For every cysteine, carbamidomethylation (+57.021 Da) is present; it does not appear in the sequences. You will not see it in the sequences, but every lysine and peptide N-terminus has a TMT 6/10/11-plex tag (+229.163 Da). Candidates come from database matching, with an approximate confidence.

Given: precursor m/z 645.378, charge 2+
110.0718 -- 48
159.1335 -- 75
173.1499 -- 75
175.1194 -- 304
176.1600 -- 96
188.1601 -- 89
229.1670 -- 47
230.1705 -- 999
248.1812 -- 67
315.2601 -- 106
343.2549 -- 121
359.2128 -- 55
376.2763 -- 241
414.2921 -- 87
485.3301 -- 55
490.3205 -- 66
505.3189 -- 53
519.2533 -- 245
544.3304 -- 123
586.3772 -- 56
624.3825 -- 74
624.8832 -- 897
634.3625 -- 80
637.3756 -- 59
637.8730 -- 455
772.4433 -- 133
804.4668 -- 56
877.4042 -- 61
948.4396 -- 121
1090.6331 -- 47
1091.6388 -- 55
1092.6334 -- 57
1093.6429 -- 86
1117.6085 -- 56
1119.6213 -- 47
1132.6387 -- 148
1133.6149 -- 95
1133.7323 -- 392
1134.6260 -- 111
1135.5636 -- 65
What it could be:
- EGAQEAVK (tentative, 60%)
Fragment ions: tag ion = 230.1705, y1 = 376.2763, b1 = 359.2128

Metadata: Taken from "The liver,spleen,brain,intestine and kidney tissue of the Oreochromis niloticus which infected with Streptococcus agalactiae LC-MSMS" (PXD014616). The sample was obtained from Oreochromis niloticus niloticus. The sample: fraction: 5. Protease: trypsin. Run on Q Exactive, fragmented with HCD.